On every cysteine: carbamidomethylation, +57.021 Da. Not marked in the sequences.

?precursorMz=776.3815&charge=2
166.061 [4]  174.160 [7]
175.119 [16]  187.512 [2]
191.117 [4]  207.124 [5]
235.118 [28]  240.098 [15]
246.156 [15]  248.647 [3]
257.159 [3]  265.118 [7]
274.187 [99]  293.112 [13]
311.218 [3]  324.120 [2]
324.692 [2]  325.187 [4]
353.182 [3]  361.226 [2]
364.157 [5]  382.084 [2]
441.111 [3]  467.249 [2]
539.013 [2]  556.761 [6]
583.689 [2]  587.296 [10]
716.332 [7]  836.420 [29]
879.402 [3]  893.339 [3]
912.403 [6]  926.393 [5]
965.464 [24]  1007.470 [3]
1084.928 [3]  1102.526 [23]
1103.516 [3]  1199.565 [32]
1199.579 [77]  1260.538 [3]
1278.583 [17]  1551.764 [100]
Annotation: {"y1": 175.119, "y2": 274.187, "y7": 836.420, "y8": 965.464, "y9": 1102.526, "y10": 1199.579, "b2": 240.098, "b3": 353.182, "b5": 587.296, "b6": 716.332, "b7": 879.402, "b8": 1007.470, "b11": 1278.583, "y2-NH3": 257.159, "a3": 325.187, "int PH-CO": 207.124, "int PH": 235.118, "int EY-CO": 265.118, "int EY": 293.112}
Peptide candidates:
1. [-17.0265]-QQIPHEYQGVDVR | 99%
Calculated monoisotopic mass: 1550.7478 Da
Error: +0.4 ppm
Intensity explained: 63%
Backbone bonds with an ion: 9 of 12
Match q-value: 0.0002
Species: Caenorhabditis elegans
Neutral mass: 1550.748 Da

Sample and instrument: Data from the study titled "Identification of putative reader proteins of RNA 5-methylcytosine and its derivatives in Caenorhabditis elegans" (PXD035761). The specimen is from Caenorhabditis elegans. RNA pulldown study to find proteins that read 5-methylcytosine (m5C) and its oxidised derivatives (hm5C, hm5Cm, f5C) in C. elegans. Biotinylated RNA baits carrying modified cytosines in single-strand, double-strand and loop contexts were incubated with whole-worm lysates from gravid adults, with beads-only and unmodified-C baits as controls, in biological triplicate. Conditions of this sample: material: whole worm lysate, RNA bait pulldown; time: gravid adult; medium: NGM plates with E. coli HB101. Digest: trypsin. Instrument for these spectra: Q Exactive. These are deconvoluted peaks, so an ion of higher charge, the precursor included, can appear at its 1+ m/z.